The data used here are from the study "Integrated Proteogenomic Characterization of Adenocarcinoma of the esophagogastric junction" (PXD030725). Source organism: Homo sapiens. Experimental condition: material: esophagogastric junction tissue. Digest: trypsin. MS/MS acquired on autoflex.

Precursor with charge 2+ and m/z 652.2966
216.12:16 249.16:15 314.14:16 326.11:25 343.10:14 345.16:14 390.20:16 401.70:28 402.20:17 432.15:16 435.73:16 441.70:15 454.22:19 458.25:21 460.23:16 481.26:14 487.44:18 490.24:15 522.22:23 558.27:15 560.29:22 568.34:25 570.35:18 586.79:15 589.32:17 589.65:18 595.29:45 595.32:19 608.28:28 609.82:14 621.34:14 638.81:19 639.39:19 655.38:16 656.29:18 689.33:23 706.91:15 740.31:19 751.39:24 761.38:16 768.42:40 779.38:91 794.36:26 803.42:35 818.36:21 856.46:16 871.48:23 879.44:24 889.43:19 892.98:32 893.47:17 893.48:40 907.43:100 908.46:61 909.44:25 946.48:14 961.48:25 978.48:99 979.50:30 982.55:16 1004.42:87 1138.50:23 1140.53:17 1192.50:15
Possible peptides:
- LWADHGVQAC[+57.0215]F: high, 98%
Elemental formula: C59H82N16O16S
Precursor error: -2.2 ppm
Backbone bonds with an ion: 6 of 10
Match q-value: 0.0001
Peptide ends: one end was not made by the enzyme
Marked peaks: y2 = 326.11, y7 = 818.36, y9 = 1004.42, b7 = 779.38, b7++ = 390.20, b8 = 907.43, b8++ = 454.22, b9 = 978.48, b10 = 1138.50, b7-H2O = 761.38, b8-H2O = 889.43, a8 = 879.44